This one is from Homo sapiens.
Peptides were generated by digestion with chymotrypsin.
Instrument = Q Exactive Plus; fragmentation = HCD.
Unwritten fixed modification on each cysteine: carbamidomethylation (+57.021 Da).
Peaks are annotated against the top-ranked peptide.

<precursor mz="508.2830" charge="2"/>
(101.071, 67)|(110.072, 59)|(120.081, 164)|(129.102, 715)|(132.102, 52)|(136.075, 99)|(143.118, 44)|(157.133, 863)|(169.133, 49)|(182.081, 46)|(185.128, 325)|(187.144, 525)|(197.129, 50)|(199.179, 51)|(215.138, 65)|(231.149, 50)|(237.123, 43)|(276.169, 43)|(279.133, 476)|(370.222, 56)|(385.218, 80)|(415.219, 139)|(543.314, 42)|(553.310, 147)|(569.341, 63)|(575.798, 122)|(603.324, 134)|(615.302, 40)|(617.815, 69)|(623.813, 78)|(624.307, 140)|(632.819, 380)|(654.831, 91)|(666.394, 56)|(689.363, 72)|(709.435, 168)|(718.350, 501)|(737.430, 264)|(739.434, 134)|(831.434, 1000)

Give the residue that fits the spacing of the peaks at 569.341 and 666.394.
The residue mass of proline (P) is 97.053, which matches the gap of 97.053.

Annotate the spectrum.
  182.081 y1 +Y
  279.133 y2 +P
  603.324 y5 +RPA
  718.350 y6 +D
  831.434 y7 +I
  185.128 b2 +AL
  569.341 b5 +IDR
  666.394 b6 +P
  737.430 b7 +A
  276.169 b5-H2O 2+
  157.133 a2
  709.435 a7
  385.218 int. IDR
  136.075 Imm-Y

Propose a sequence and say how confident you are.
  ALIDRPAPY | secure

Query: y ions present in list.
y1, y2, y5, y6 and y7.

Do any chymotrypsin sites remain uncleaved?
1 left uncut: after L2.